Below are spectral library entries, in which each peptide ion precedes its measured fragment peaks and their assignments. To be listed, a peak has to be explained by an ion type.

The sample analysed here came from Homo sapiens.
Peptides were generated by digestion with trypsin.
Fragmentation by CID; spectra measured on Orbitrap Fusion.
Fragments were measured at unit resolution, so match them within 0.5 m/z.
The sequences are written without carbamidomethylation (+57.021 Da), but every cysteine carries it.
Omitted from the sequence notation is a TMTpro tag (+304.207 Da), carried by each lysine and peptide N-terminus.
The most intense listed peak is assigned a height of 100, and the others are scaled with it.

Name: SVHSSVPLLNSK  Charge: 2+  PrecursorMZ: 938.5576
1386.83 = 7 [y10+ 13C],
1385.83 = 10 [y10+],
1339.79 = 6 [b10+ 13C],
1338.77 = 7 [b10+],
1320.86 = 5 [b10-H2O+],
1249.77 = 7 [y9+ 13C],
1248.74 = 20 [y9+],
1225.74 = 8 [b9+ 13C],
1224.80 = 14 [b9+],
1161.75 = 12 [y8+],
1112.75 = 4 [b8+ 13C],
1111.62 = 10 [b8+],
1074.67 = 8 [y7+],
976.62 = 27 [y6+ 13C],
975.65 = 100 [y6+],
958.58 = 7 [y6-NH3+],
929.41 = 24 [precursor-H2O++],
902.58 = 13 [b6+ 13C],
901.51 = 62 [b6+],
884.71 = 12 [b6-H2O+ 13C],
883.52 = 28 [b6-H2O+],
803.49 = 4 [b5+ 13C],
802.50 = 18 [b5+],
784.55 = 9 [b5-H2O+],
765.47 = 10 [y4+],
715.46 = 8 [b4+],
652.42 = 19 [y3+],
628.34 = 13 [b3+],
538.37 = 10 [y2+],
491.28 = 10 [b2+],
451.33 = 8 [y1+],
392.25 = 6 [b1+]
Est. probability: 99%

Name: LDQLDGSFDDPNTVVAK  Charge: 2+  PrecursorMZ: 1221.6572
1920.92 = 21 [b15+],
1553.91 = 33 [y12+],
1411.75 = 21 [b10+ 13C],
1410.74 = 100 [b10+],
1409.73 = 20 [y10+],
1295.67 = 21 [b9+],
1162.65 = 16 [b8-H2O+],
1147.66 = 54 [y8+],
1032.69 = 76 [y7+],
890.48 = 21 [b5+ 13C],
889.62 = 39 [b5+],
861.61 = 36 [a5+],
621.44 = 18 [y3+],
533.30 = 17 [b2+],
451.27 = 17 [y1+]
Est. probability: 99%